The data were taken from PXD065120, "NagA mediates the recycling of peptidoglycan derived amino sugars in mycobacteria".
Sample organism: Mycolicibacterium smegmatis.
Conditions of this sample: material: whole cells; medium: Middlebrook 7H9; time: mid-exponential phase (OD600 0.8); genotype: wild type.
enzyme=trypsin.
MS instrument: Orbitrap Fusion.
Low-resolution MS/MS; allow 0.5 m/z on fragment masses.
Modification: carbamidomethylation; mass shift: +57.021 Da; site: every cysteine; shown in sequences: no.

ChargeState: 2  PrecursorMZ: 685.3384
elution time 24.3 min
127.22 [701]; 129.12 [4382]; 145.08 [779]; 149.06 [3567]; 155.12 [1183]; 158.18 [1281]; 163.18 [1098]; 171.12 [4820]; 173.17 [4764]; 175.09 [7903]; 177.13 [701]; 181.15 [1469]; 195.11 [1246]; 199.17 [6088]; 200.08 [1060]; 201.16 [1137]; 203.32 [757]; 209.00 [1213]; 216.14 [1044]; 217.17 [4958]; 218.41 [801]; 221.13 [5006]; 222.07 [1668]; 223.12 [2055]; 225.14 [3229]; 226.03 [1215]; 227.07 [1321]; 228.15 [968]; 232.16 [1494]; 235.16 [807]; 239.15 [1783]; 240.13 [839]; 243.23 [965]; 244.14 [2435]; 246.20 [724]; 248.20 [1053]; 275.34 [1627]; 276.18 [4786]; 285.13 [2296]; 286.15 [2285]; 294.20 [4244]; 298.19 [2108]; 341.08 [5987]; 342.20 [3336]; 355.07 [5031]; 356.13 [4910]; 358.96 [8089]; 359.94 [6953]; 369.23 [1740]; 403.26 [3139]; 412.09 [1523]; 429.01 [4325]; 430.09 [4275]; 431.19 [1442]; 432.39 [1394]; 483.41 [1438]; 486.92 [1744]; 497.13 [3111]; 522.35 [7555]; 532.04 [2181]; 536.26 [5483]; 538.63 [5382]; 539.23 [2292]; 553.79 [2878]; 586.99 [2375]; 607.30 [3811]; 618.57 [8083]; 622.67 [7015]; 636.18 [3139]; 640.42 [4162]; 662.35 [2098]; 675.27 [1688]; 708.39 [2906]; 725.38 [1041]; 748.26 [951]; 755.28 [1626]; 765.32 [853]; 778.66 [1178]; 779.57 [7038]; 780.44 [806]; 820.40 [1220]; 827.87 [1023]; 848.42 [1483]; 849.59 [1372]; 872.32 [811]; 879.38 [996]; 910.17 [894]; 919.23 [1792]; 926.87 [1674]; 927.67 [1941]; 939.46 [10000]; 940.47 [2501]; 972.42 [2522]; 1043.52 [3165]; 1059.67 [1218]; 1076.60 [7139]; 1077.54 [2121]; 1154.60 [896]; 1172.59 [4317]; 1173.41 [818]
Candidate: VGHHCAWPLHR
Match confidence: secure, 99%
Precursor mass error: +0.0 ppm
Share of listed intensity explained: 27%
Bonds covered: 7 of 10
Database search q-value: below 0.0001
Organism: Mycolicibacterium smegmatis
Neutral mass: 1368.662 Da
Stretches of unproven order: V1-G2, P8-H10
Peak labels:
y1: 175.09
y4: 522.35
y5: 708.39
y6: 779.57
y7: 939.46
y8: 1076.60
y9^2+: 607.30
b3: 294.20
b6: 662.35
b7: 848.42
b3-18: 276.18
a2: 129.12
a4: 403.26
a7: 820.40
y6 M+1: 780.44
y7 M+1: 940.47
y8 M+1: 1077.54